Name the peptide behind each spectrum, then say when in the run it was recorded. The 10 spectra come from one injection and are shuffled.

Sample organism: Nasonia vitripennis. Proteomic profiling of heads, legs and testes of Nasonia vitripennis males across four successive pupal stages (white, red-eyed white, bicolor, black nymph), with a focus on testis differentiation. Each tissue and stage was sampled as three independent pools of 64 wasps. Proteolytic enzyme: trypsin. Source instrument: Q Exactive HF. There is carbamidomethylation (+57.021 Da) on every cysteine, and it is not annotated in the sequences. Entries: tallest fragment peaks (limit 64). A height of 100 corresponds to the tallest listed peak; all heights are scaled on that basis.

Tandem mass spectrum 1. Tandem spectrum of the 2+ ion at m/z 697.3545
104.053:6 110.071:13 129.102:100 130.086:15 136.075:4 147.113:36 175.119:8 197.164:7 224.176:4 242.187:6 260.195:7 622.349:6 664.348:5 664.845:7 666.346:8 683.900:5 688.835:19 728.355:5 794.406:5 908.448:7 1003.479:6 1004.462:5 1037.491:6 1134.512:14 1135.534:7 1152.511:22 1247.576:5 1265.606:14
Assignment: KLDENQTSSMIK
Posterior probability: 99%
Peak labels:
| m/z | ion |
|---|---|
| 129.10 | y1-H2O |
| 147.11 | y1 |
| 1152.51 | y10 |
| 688.84 | precursor-NH3++ |
| 130.09 | y1-NH3 |
| 1134.51 | b10 |
| 1265.61 | y11 |
| 666.35 | y6 |
| 260.20 | y2 |
| 908.45 | y8 |
| 1003.48 | b9 |
| 242.19 | b2 |
| 104.05 | imm M |
| 1037.49 | y9 |
| 794.41 | y7 |
| 1247.58 | b11 |
| 728.36 | b6 |
| 224.18 | b2-H2O |
tR = 24.9 min

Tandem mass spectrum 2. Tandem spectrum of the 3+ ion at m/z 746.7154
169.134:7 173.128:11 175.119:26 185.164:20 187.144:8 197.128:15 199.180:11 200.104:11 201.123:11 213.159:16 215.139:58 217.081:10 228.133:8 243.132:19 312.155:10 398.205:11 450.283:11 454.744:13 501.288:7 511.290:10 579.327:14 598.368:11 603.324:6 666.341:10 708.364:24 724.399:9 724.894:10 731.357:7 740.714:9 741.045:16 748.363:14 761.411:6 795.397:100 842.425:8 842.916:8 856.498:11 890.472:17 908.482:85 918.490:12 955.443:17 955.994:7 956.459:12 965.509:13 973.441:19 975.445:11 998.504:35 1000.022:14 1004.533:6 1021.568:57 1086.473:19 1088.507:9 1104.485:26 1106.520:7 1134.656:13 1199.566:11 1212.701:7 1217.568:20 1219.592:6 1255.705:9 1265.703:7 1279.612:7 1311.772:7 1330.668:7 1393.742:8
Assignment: ELSEEEKQMIILSEEFKR
Posterior probability: 99%
Peak labels:
| m/z | ion |
|---|---|
| 795.40 | y6 |
| 908.48 | y7 |
| 215.14 | a2 |
| 1021.57 | y8 |
| 998.50 | y16++ |
| 175.12 | y1 |
| 1104.49 | b9 |
| 708.36 | y5 |
| 1217.57 | b10 |
| 1086.47 | b9-H2O |
| 243.13 | b2 |
| 973.44 | b8 |
| 890.47 | y14++ |
| 955.44 | b8-H2O |
| 741.05 | precursor-NH3+++ |
| 579.33 | y4 |
| 454.74 | y7++ |
| 1134.66 | y9 |
| 201.12 | internal-LS |
| 1199.57 | b10-H2O |
| 173.13 | internal-LS-CO |
| 398.21 | y6++ |
| 450.28 | y3 |
| 312.16 | b3-H2O |
| 511.29 | y8++ |
| 217.08 | internal-SE |
| 740.71 | precursor-H2O+++ |
| 1393.74 | y11 |
| 1330.67 | b11 |
| 501.29 | internal-KQMI |
| 1265.70 | y10 |
| 1004.53 | y8-NH3 |
tR = 71.7 min

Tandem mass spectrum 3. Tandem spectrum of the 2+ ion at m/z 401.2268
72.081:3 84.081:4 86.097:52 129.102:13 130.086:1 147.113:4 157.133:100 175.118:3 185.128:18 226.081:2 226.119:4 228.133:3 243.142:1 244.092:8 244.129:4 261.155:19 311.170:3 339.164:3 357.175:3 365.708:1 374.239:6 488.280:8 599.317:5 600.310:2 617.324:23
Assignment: IAENINK
Posterior probability: 99%
Peak labels:
| m/z | ion |
|---|---|
| 157.13 | a2 |
| 86.10 | imm L/I |
| 617.32 | y5 |
| 261.16 | y2 |
| 185.13 | b2 |
| 129.10 | y1-H2O |
| 244.09 | internal-EN |
| 488.28 | y4 |
| 374.24 | y3 |
| 599.32 | y5-H2O |
| 84.08 | imm K-NH3 |
| 147.11 | y1 |
| 244.13 | y2-NH3 |
| 228.13 | internal-NI |
| 357.18 | internal-ENI |
| 339.16 | internal-ENI-H2O |
| 226.08 | internal-EN-H2O |
| 130.09 | y1-NH3 |
tR = 17.2 min

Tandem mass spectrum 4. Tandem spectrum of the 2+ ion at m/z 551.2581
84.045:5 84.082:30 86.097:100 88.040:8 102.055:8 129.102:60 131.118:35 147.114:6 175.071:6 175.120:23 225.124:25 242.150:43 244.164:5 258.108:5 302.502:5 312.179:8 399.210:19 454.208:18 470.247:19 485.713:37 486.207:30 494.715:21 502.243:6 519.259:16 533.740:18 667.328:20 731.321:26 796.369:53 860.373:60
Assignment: IQENM[+15.9949]ASHR
Posterior probability: 99%
Peak labels:
| m/z | ion |
|---|---|
| 86.10 | imm L/I |
| 860.37 | y7 |
| 796.37 | y7-CH4SO |
| 242.15 | b2 |
| 485.71 | y8-H2O++ |
| 486.21 | y8-NH3++ |
| 731.32 | y6 |
| 225.12 | b2-NH3 |
| 175.12 | y1 |
| 494.72 | y8++ |
| 667.33 | y6-CH4SO |
| 470.25 | y4 |
| 399.21 | y3 |
| 519.26 | precursor-CH4SO++ |
| 312.18 | y2 |
| 102.06 | imm E |
| 258.11 | internal-QE |
| 84.05 | imm E-H2O |
tR = 4.4 min

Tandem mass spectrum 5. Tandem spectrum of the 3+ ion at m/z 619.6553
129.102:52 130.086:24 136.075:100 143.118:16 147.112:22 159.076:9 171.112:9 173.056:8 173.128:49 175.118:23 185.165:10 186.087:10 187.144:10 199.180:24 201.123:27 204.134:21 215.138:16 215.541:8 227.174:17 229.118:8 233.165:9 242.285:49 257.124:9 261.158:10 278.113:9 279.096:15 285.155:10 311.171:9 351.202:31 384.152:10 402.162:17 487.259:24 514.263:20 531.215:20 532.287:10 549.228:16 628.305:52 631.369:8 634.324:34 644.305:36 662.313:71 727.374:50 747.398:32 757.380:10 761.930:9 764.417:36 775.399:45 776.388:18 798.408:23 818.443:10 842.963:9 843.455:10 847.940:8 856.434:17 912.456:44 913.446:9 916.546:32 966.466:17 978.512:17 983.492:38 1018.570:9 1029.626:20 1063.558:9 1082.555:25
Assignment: TGGADFLIVANAVNYFGK
Posterior probability: 99%
Peak labels:
| m/z | ion |
|---|---|
| 136.08 | imm Y |
| 662.31 | b7 |
| 129.10 | y1-H2O |
| 628.31 | y5 |
| 727.37 | y6 |
| 775.40 | b8 |
| 912.46 | y8 |
| 983.49 | y9 |
| 644.31 | b7-H2O |
| 747.40 | a8 |
| 351.20 | y3 |
| 1082.56 | y10 |
| 199.18 | internal-LI-CO |
| 130.09 | y1-NH3 |
| 798.41 | y7 |
| 147.11 | y1 |
| 204.13 | y2 |
| 514.26 | y4 |
| 531.22 | b6-H2O |
| 966.47 | y9-NH3 |
| 402.16 | b5 |
| 227.17 | internal-LI |
| 549.23 | b6 |
| 143.12 | internal-VA-CO |
| 285.16 | internal-VAN |
| 261.16 | internal-FL |
| 186.09 | internal-AN |
| 757.38 | b8-H2O |
| 384.15 | b5-H2O |
| 171.11 | internal-VA |
| 159.08 | b2 |
| 278.11 | internal-NY |
| 233.17 | internal-FL-CO |
| 257.12 | internal-ANA |
tR = 86.5 min

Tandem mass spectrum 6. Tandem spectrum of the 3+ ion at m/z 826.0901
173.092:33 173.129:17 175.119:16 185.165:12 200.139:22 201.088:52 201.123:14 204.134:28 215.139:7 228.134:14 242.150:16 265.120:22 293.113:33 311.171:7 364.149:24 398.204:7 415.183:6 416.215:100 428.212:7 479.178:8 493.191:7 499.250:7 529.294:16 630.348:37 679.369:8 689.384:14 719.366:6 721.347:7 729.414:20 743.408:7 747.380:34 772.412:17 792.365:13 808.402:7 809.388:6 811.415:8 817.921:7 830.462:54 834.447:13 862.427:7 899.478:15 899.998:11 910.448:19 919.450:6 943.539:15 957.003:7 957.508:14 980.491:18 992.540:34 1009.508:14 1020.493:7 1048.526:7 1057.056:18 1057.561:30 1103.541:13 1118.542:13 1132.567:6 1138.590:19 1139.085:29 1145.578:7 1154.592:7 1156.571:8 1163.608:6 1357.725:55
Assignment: AEYEADLQAKPSTEITVTLPDGK
Posterior probability: 99%
Peak labels:
| m/z | ion |
|---|---|
| 416.22 | y4 |
| 1357.73 | y13 |
| 830.46 | y8 |
| 201.09 | b2 |
| 630.35 | y6 |
| 992.54 | y19++ |
| 173.09 | a2 |
| 293.11 | internal-EY |
| 1057.56 | y20++ M+1 |
| 1139.09 | y21++ M+1 |
| 204.13 | y2 |
| 364.15 | b3 |
| 265.12 | internal-EY-CO |
| 200.14 | internal-AK |
| 729.41 | y7 |
| 1138.59 | y21++ |
| 1057.06 | y20++ |
| 173.13 | internal-TV-CO |
| 242.15 | internal-LQ |
| 529.29 | y5 |
| 943.54 | y9 |
| 957.51 | y18++ M+1 |
| 201.12 | internal-TV |
| 834.45 | y16-NH3++ |
| 679.37 | y13++ |
| 1156.57 | b22-H2O++ |
| 479.18 | internal-YEAD |
| 1048.53 | y20-NH3++ |
| 957.00 | y18++ |
| 743.41 | y14++ |
| 398.20 | y4-H2O |
| 215.14 | internal-IT |
| 428.21 | internal-ADLQ |
| 493.19 | b4 |
| 415.18 | internal-PSTE |
tR = 62.6 min

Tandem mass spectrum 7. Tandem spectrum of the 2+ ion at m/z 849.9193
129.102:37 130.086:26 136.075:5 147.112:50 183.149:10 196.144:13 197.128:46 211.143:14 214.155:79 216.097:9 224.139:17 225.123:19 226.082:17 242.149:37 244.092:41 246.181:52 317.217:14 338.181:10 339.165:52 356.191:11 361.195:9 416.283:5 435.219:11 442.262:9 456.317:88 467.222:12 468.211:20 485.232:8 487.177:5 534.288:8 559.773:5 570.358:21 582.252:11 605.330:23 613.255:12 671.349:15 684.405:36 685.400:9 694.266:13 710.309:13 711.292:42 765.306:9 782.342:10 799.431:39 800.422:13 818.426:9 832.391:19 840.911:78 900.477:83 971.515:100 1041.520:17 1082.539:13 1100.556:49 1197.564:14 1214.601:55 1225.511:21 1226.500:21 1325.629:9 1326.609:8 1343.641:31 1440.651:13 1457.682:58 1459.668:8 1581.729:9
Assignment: QLNENEATDNNPIVK
Posterior probability: 99%
Peak labels:
| m/z | ion |
|---|---|
| 971.52 | y9 |
| 456.32 | y4 |
| 900.48 | y8 |
| 214.16 | a2 |
| 840.91 | precursor-H2O++ |
| 1457.68 | y13 |
| 1214.60 | y11 |
| 339.17 | b3-NH3 |
| 246.18 | y2 |
| 147.11 | y1 |
| 1100.56 | y10 |
| 711.29 | b6-NH3 |
| 244.09 | internal-NE |
| 799.43 | y7 |
| 129.10 | y1-H2O |
| 242.15 | b2 |
| 684.41 | y6 |
| 1343.64 | y12 |
| 130.09 | y1-NH3 |
| 1226.50 | b11-NH3 |
| 1225.51 | b11-H2O |
| 570.36 | y5 |
| 468.21 | b4-NH3 |
| 225.12 | b2-NH3 |
| 224.14 | b2-H2O |
| 226.08 | internal-NE-H2O |
| 211.14 | internal-PI |
| 1197.56 | y11-NH3 |
| 710.31 | b6-H2O |
| 1440.65 | y13-NH3 |
| 1082.54 | y10-H2O |
| 467.22 | b4-H2O |
| 356.19 | b3 |
| 582.25 | b5-NH3 |
| 338.18 | b3-H2O |
| 183.15 | internal-PI-CO |
| 1325.63 | y12-H2O |
| 216.10 | internal-NE-CO |
| 1326.61 | y12-NH3 |
| 485.23 | b4 |
| 487.18 | internal-NENE |
tR = 38.3 min

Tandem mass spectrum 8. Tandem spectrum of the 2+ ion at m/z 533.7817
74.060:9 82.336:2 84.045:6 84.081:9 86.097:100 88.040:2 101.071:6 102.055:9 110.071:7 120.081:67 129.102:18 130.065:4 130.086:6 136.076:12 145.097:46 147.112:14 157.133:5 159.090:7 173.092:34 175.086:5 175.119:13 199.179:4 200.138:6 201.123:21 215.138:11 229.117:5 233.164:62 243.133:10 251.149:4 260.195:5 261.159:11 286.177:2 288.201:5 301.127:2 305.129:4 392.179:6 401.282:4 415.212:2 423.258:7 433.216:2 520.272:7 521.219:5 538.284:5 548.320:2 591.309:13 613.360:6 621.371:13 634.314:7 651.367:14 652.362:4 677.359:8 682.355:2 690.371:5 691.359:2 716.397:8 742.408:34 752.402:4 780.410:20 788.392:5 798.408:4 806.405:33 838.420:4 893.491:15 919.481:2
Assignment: FIEEM[+15.9949]LLR
Posterior probability: 99%
Peak labels:
| m/z | ion |
|---|---|
| 86.10 | imm L/I |
| 120.08 | imm F |
| 233.16 | a2 |
| 742.41 | y6-CH4SO |
| 806.41 | y6 |
| 175.12 | y1 |
| 261.16 | b2 |
| 215.14 | internal-IE-CO |
| 243.13 | internal-IE |
| 102.06 | imm E |
| 677.36 | y5 |
| 613.36 | y5-CH4SO |
| 84.05 | imm E-H2O |
| 288.20 | y2 |
| 788.39 | y6-H2O |
| 401.28 | y3 |
| 548.32 | y4 |
| 919.48 | y7 |
tR = 59.0 min

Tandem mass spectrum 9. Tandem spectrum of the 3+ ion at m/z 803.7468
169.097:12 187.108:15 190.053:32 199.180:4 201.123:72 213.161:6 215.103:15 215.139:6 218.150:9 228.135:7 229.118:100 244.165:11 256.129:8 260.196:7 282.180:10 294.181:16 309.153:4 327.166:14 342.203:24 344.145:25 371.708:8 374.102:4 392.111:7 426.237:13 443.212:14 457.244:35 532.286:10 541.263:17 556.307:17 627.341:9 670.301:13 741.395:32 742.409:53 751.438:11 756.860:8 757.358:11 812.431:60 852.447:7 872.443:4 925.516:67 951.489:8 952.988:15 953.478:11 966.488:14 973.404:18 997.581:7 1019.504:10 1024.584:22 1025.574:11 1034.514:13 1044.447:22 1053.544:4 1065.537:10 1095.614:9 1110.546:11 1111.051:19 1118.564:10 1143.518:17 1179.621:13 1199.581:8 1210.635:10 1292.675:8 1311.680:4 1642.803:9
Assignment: DLLPASAVDESTDAVLANAVYFK
Posterior probability: 99%
Peak labels:
| m/z | ion |
|---|---|
| 229.12 | b2 |
| 201.12 | a2 |
| 925.52 | y8 |
| 812.43 | y7 |
| 457.24 | y3 |
| 741.40 | y6 |
| 344.15 | internal-VDE |
| 342.20 | b3 |
| 1024.58 | y9 |
| 556.31 | y4 |
| 541.26 | internal-PASAVD |
| 294.18 | y2 |
| 187.11 | internal-VD-CO |
| 215.10 | internal-VD |
| 327.17 | internal-PASA |
| 1034.51 | y20++ |
| 426.24 | internal-PASAV |
| 169.10 | internal-PA |
| 1210.64 | y11 |
| 282.18 | internal-LPA |
| 627.34 | y5 |
| 1642.80 | y15 |
| 1095.61 | y10 |
| 256.13 | internal-PAS |
| 1199.58 | b12 |
| 213.16 | internal-VL |
| 1311.68 | y12 |
tR = 88.2 min

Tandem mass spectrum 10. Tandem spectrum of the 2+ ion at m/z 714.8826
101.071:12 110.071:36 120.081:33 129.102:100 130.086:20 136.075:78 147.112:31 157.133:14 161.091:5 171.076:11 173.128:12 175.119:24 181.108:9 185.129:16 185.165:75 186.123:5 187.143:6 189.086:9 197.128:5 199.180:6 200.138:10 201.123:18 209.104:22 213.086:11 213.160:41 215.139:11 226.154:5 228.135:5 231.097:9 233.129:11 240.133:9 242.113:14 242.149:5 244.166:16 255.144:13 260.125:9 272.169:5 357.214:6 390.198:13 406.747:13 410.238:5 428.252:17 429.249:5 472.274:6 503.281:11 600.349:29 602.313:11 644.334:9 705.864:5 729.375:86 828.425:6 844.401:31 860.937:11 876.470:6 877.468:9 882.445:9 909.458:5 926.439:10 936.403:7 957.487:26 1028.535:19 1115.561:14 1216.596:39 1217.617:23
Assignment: IVTSALDPEINEK
Posterior probability: 99%
Peak labels:
| m/z | ion |
|---|---|
| 129.10 | y1-H2O |
| 729.38 | y6 |
| 185.17 | a2 |
| 213.16 | b2 |
| 1216.60 | y11 |
| 844.40 | y7 |
| 147.11 | y1 |
| 957.49 | y8 |
| 130.09 | y1-NH3 |
| 1028.54 | y9 |
| 242.11 | internal-TSA-H2O |
| 1115.56 | y10 |
| 390.20 | y3 |
| 503.28 | y4 |
| 260.13 | internal-TSA |
| 472.27 | b5 |
tR = 51.1 min